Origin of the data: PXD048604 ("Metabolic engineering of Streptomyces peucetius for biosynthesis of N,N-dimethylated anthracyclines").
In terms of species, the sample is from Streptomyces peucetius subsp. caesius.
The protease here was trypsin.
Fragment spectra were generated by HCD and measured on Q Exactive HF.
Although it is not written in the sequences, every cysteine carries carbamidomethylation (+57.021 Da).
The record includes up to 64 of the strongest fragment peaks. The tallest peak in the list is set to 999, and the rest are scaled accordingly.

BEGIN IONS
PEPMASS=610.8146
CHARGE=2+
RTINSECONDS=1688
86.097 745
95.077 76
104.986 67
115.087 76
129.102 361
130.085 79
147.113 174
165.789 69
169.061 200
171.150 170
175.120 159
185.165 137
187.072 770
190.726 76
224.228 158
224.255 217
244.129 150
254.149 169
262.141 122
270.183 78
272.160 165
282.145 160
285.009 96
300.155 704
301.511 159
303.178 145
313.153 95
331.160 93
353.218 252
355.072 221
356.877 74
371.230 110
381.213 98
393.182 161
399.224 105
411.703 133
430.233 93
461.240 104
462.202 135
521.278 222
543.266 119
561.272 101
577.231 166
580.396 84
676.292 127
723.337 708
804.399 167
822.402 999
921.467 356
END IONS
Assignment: EGLVVSDKMDK
Estimated probability: 0.99
Not ruled out: -
Formula: C51H89N13O19S
Calculated monoisotopic mass: 1219.6118 Da
Precursor mass error: +2.3 ppm
Share of listed intensity explained: 71%
Cleavages seen: 8 of 10
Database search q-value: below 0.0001
Protein match: Small ribosomal subunit protein uS17 (rpsQ, A0ABY6ID45)
Protein positions: 20-30
Neutral mass: 1219.615 Da
Order taken from the database: E1-G2, S6-D7
Labelled peaks: imm(L/I) 86.097; y(1)-H2O 129.102; y(1)-NH3 130.085; y(1) 147.113; b(2)-H2O 169.061; b(2) 187.072; y(2)-H2O 244.129; y(2) 262.141; int(GLV) 270.183; a(3) 272.160; b(3)-H2O 282.145; b(3) 300.155; int(SDK-H2O) 313.153; int(SDK) 331.160; a(4) 371.230; b(4)-H2O 381.213; y(3) 393.182; b(4) 399.224; y(7)(2+) 411.703; int(VSDK) 430.233; y(8)(2+) 461.240; int(SDKM) 462.202; y(4) 521.278; y(6) 723.337; y(7)-H2O 804.399; y(7) 822.402; y(8) 921.467